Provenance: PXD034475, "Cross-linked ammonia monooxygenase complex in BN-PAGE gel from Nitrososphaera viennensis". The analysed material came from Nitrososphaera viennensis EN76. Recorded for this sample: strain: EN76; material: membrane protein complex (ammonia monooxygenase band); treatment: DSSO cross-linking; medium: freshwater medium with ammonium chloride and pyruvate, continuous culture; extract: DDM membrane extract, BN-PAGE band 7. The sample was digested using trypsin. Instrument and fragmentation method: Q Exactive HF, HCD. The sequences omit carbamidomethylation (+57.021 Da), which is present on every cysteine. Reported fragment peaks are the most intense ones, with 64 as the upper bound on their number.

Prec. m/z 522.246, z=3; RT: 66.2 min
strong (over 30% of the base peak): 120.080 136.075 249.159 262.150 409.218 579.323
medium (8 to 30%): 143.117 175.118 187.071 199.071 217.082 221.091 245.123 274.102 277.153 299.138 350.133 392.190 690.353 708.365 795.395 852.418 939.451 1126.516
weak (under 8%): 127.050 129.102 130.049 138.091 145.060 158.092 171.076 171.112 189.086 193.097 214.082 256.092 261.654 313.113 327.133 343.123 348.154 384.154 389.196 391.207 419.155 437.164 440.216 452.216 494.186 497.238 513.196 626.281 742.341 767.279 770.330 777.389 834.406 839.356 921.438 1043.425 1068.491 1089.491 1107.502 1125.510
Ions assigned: 175.12 y1 +R, 262.15 y2 +S, 409.22 y3 +F, 261.65 y4^2 +L, 579.32 y5 +G, 708.37 y6 +E, 795.40 y7 +S, 852.42 y8 +G, 939.45 y9 +S, 1068.49 y10 +E, 1125.51 y11 +G, 277.15 b2 +IY, 440.22 b3 +Y, 497.24 b4 +G, 626.28 b5 +E, 770.33 b7 +SG, 1043.43 b10 +SEG, 158.09 y1-NH3, 245.12 y2-NH3, 391.21 y3-H2O, 392.19 y3-NH3, 690.35 y6-H2O, 777.39 y7-H2O, 389.20 y7-H2O^2, 834.41 y8-H2O, 921.44 y9-H2O, 1107.50 y11-H2O, 839.36 b8-H2O, 249.16 a2, 742.34 a7, 127.05 SG-H2O internal, 143.12 GL-CO internal, 145.06 SG internal, 171.11 GL internal, 187.07 GE internal, 189.09 ES-CO internal, 193.10 YG-CO internal, 199.07 ES-H2O internal, 217.08 ES internal, 221.09 YG internal, 256.09 GES-H2O internal, 274.10 GES internal, 299.14 YY-CO internal, 327.13 YY internal, 350.13 YGE internal, 384.15 YYG internal, 437.16 YGES internal, 513.20 YYGE internal, 120.08 imm. F, 136.08 imm. Y, 1126.52 y11 iso1
Rank 1: IYYGESGSEGLFSR
Estimated probability: 99%
Calculated monoisotopic mass: 1563.7205 Da
Matched intensity: 94%
Bonds covered: 12 of 13
Organism: Nitrososphaera viennensis
Precursor neutral mass: 1563.716 Da
Order taken from the database: I1-Y2